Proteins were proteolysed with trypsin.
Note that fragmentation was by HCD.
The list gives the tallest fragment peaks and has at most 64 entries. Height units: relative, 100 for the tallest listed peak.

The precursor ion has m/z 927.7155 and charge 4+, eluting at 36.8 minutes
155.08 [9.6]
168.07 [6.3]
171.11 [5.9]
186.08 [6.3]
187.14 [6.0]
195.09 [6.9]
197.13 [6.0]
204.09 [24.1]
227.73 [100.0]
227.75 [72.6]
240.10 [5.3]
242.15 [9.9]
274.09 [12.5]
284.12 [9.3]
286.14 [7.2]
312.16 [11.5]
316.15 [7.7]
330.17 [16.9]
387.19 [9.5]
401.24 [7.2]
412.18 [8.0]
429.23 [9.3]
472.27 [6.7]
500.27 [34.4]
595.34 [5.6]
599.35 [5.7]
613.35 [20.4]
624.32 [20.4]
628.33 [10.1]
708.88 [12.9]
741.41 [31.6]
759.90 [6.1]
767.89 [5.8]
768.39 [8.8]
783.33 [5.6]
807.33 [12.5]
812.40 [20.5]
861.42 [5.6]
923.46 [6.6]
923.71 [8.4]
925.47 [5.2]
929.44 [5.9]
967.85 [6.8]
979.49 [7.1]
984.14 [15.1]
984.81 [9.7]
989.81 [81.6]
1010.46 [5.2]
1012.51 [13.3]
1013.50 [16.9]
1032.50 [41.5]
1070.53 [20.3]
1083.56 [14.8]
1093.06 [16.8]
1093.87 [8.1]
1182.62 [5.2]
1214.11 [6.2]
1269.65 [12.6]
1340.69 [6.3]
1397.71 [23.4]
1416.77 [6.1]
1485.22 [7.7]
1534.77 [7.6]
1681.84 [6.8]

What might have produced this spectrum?
1. LTDVAIGAPGEQENQGAVYIFHGASVASISTPHSQR - confident

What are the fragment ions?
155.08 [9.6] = int. PG
168.07 [6.3] = ?
171.11 [5.9] = int. VA
186.08 [6.3] = ?
187.14 [6.0] = a2
195.09 [6.9] = int. HG
197.13 [6.0] = b2-H2O
204.09 [24.1] = ?
227.73 [100.0] = ?
227.75 [72.6] = ?
240.10 [5.3] = ?
242.15 [9.9] = int. AIG
274.09 [12.5] = ?
284.12 [9.3] = int. PGE
286.14 [7.2] = int. DVA
312.16 [11.5] = b3-H2O
316.15 [7.7] = int. TDV
330.17 [16.9] = b3
387.19 [9.5] = int. TDVA
401.24 [7.2] = a4
412.18 [8.0] = int. PGEQ
429.23 [9.3] = b4
472.27 [6.7] = a5
500.27 [34.4] = b5
595.34 [5.6] = b6-H2O
599.35 [5.7] = ?
613.35 [20.4] = b6
624.32 [20.4] = y5
628.33 [10.1] = ?
708.88 [12.9] = ?
741.41 [31.6] = b8
759.90 [6.1] = ?
767.89 [5.8] = y15++
768.39 [8.8] = y15++ M+1
783.33 [5.6] = ?
807.33 [12.5] = ?
812.40 [20.5] = y7
861.42 [5.6] = ?
923.46 [6.6] = parent-NH3++++
923.71 [8.4] = parent-NH3++++ M+1
925.47 [5.2] = ?
929.44 [5.9] = ?
967.85 [6.8] = ?
979.49 [7.1] = y18++
984.14 [15.1] = ?
984.81 [9.7] = ?
989.81 [81.6] = y28+++
1010.46 [5.2] = ?
1012.51 [13.3] = y9
1013.50 [16.9] = y29+++
1032.50 [41.5] = y30+++
1070.53 [20.3] = ?
1083.56 [14.8] = y10
1093.06 [16.8] = y21++
1093.87 [8.1] = y32+++
1182.62 [5.2] = y11
1214.11 [6.2] = y23++
1269.65 [12.6] = y12
1340.69 [6.3] = y13
1397.71 [23.4] = y14
1416.77 [6.1] = ?
1485.22 [7.7] = ?
1534.77 [7.6] = y15
1681.84 [6.8] = y16

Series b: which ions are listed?
b3, b4, b5, b6 and b8.

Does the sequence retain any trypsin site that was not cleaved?
Missed cleavages: none.

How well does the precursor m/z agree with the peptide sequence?
Theoretical m/z 927.7158; mass error -0.3 ppm.

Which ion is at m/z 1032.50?
At m/z 1032.50: y30+++, corresponding to the last 30 residues (GAPGEQENQGAVYIFHGASVASISTPHSQR), charge 3+.